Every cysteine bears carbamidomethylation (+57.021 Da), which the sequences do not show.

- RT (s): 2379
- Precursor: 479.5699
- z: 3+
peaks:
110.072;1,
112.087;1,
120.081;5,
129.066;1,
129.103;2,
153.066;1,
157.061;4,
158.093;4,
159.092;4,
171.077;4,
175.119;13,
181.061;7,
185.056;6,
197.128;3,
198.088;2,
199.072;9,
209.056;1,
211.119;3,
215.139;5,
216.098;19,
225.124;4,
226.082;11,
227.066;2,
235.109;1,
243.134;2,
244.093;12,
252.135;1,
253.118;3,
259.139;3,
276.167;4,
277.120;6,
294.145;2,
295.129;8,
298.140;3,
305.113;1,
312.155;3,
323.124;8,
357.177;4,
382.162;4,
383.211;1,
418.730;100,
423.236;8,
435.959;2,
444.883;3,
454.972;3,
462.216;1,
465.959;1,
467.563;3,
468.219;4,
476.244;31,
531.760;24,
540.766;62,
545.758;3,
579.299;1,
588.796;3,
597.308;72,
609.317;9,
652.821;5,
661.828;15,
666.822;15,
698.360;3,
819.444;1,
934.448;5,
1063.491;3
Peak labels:
m/z 175.119: y1
m/z 276.167: y2
m/z 423.236: y3
m/z 609.317: y4
m/z 383.211: y5²⁺
m/z 418.730: y6²⁺
m/z 476.244: y7²⁺
m/z 540.766: y8²⁺
m/z 597.308: y9²⁺
m/z 661.828: y10²⁺
m/z 244.093: b2
m/z 357.177: b3
m/z 158.093: y1-NH3
m/z 259.139: y2-NH3
m/z 934.448: y7-NH3
m/z 1063.491: y8-NH3
m/z 531.760: y8-H2O²⁺
m/z 588.796: y9-NH3²⁺
m/z 652.821: y10-H2O²⁺
m/z 226.082: b2-H2O
m/z 227.066: b2-NH3
m/z 216.098: a2
m/z 215.139: int. EI-CO
m/z 225.124: int. EI-H2O
m/z 243.134: int. EI
m/z 112.087: immonium R-NH3
m/z 120.081: immonium F
m/z 159.092: immonium W
Candidate sequences:
1) NEIEDARWFTR, probability 0.99
Elemental formula: C63H93N19O20
Precursor mass error: +2.4 ppm
Explained intensity: 77%
Protein match: NAD-capped RNA hydrolase NUDT12 (NUDT12, Q9BQG2)
Organism: Homo sapiens
Residues whose order the peaks leave open: none

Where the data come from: Sample organism: Homo sapiens. Proteins were digested with trypsin. Dissociation method: HCD.